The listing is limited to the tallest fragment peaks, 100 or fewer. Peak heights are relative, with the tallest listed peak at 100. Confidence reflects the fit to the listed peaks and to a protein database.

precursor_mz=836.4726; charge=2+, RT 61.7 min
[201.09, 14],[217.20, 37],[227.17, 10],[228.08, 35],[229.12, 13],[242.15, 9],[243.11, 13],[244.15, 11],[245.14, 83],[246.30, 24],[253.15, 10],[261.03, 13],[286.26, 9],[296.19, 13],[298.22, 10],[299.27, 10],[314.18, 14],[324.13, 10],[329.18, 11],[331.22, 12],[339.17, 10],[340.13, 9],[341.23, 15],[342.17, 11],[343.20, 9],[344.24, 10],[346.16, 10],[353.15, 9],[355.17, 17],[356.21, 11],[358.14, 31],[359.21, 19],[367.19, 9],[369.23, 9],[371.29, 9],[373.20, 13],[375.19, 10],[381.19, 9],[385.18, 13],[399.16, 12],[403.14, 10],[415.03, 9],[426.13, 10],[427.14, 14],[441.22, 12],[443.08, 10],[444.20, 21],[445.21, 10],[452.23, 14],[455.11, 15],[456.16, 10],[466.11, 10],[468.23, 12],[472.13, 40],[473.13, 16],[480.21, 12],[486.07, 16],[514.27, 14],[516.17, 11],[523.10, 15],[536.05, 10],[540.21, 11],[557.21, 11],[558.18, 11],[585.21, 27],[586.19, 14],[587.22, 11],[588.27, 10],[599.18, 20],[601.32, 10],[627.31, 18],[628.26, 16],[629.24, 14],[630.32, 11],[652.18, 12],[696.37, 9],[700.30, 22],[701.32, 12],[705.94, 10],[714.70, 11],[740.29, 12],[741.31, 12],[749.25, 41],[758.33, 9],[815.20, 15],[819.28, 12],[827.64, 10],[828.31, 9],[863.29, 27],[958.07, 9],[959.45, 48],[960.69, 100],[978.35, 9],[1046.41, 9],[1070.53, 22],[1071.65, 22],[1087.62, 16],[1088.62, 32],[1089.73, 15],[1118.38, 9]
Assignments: 331.22 y3 +ALK, 444.20 y4 +L, 959.45 y9, 1087.62 y10 +Q, 245.14 b2 +DE, 358.14 b3 +L, 472.13 b4 +N, 585.21 b5 +I, 242.15 y2-H2O, 243.11 y2-NH3, 314.18 y3-NH3, 1070.53 y10-NH3, 455.11 b4-NH3, 217.20 a2, 557.21 a5 or y5, 827.64 p-H2O^2, 473.13 b4+i, 586.19 b5+i
Ranking:
1) DELNIQPYAALLALK (99%)
Modified residues: none; Calculated monoisotopic mass: 1670.9243 Da; Bond coverage: 7 of 14; Protein match: Probable xanthine dehydrogenase subunit D (pucD, O32144); Stretches of unproven order: D1-E2, P7-L11, A13-K15

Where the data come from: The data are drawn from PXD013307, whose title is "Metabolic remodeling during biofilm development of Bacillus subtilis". Sample source (organism): Bacillus subtilis subsp. subtilis NCIB 3610 = ATCC 6051 = DSM 10. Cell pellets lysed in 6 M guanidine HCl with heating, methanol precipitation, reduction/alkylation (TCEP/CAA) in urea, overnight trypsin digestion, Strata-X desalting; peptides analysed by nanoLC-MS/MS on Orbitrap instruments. Sample details: strain: NCIB 3610; material: pellicle biofilm cells; time: 32 h. Enzymatic digestion was performed using trypsin. Precursor fragmentation: HCD. MS2 resolution: low (0.5 m/z tolerance).